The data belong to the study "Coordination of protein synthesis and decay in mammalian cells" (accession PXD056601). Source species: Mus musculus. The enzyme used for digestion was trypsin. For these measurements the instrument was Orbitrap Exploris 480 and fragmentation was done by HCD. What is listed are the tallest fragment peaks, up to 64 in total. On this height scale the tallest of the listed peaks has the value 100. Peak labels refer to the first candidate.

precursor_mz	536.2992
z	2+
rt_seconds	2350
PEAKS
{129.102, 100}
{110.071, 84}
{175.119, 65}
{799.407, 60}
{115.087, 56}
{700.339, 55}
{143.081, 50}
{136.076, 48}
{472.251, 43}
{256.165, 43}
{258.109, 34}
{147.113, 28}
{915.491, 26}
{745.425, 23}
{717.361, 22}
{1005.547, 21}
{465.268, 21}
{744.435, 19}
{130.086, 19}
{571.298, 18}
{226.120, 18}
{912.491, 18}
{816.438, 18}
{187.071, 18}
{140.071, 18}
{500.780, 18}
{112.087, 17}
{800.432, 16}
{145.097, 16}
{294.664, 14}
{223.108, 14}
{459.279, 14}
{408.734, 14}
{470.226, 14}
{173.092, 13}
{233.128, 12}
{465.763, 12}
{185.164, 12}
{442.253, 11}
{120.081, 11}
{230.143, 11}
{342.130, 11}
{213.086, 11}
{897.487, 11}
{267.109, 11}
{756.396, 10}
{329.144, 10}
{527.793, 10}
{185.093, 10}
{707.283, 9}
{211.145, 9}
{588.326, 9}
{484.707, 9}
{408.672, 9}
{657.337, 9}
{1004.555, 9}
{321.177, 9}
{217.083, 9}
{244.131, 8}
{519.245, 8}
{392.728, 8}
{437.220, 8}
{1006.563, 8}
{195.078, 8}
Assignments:
175.119,y(1) +R
459.279,y(3) +QR
588.326,y(4) +E
294.664,y(4)++
717.361,y(5) +E
816.438,y(6) +V
465.268,y(7)++ +I
500.780,y(8)++ +A
143.081,b(2) +AA
256.165,b(3) +I
897.487,b(8)
442.253,y(3)-NH3
571.298,y(4)-NH3
700.339,y(5)-NH3
799.407,y(6)-NH3
912.491,y(7)-NH3
115.087,a(2)
112.087,Imm-R-NH3
ID: AAIVEEQRR
Reliability: high
PTMs: none | Bonds covered: 7 of 8 | Stretches of unproven order: Q7-R8